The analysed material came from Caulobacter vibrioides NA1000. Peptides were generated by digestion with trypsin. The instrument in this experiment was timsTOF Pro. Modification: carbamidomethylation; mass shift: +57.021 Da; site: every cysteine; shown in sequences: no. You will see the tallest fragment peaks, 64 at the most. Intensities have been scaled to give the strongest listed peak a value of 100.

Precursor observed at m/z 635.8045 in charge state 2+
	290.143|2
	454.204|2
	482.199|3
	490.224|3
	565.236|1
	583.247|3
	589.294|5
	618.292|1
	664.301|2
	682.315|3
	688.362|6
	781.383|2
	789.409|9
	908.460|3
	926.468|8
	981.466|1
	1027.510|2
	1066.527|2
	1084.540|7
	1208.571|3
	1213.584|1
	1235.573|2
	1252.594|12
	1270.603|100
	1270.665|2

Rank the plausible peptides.
  GEGTHTVVAEDR (confident, 99%)

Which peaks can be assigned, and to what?
290.143 is y2, 490.224 is y4, 589.294 is y5, 688.362 is y6, 789.409 is y7, 926.468 is y8, 1027.510 is y9, 1084.540 is y10, 1213.584 is y11, 482.199 is b5, 583.247 is b6, 682.315 is b7, 781.383 is b8, 981.466 is b10, 908.460 is y8-H2O, 1066.527 is y10-H2O, 565.236 is b6-H2O, 664.301 is b7-H2O, 454.204 is a5, 1270.603 is precursor

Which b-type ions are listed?
b5, b6, b7, b8 and b10.

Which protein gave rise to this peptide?
Uridylate kinase (pyrH, Q9A705), residues 233 to 244.